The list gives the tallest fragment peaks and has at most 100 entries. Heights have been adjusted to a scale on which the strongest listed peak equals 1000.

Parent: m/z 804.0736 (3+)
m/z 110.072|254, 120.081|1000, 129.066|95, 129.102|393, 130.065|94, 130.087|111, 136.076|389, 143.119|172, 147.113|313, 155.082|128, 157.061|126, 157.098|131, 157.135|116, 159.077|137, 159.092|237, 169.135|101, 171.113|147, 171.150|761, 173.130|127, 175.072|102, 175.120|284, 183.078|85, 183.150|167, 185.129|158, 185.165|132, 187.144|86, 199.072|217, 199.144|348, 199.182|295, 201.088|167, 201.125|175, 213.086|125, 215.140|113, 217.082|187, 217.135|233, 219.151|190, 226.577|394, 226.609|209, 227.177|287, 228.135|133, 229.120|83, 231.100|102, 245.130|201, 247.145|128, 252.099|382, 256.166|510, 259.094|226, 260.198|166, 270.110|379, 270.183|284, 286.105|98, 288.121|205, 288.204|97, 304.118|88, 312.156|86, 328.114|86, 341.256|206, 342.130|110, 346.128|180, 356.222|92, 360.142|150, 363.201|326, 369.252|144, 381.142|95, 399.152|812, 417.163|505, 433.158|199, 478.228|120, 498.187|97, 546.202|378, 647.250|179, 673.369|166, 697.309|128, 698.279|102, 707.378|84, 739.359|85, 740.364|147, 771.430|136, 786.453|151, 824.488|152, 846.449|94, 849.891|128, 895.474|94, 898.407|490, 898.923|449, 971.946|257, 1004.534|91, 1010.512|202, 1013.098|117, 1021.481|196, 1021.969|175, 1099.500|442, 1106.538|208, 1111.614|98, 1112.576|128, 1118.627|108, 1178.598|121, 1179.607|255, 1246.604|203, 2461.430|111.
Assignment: VVGIVFPGGSNHFPFDYVN[Deamidated]STR
Confidence in the match: secure, 99%
Mods: deamidation on N19
Monoisotopic mass: 2409.1753 Da
Bonds covered: 12 of 21
Precursor neutral mass: 2409.199 Da
Order taken from the database: G8-H12, P14-D16, Y17-V18, S20-T21
Fragment ions: 110.072 H immonium | 120.081 F immonium | 136.076 Y immonium | 171.150 a2+ | 175.120 y1+ | 199.144 b2+ | 231.100 y4-NH3++ | 256.166 b3+ | 270.183 internal-VGI | 286.105 internal-N[Deamidated]ST-H2O | 304.118 internal-N[Deamidated]ST | 341.256 a4+ | 363.201 y3+ | 369.252 b4+ | 478.228 y4+ | 740.364 y6+ | 849.891 y15++ | 898.407 y16++ | 971.946 y17++ | 1010.512 b11-NH3+ | 1021.481 y18++ | 1099.500 y9+ | 1106.538 y20++ | 1246.604 y10+

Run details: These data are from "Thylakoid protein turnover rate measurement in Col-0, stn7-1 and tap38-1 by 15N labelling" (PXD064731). Organism(s): Arabidopsis thaliana. Protein digestion was performed with trypsin. Mass spectrometer Orbitrap Exploris 240, fragmentation HCD.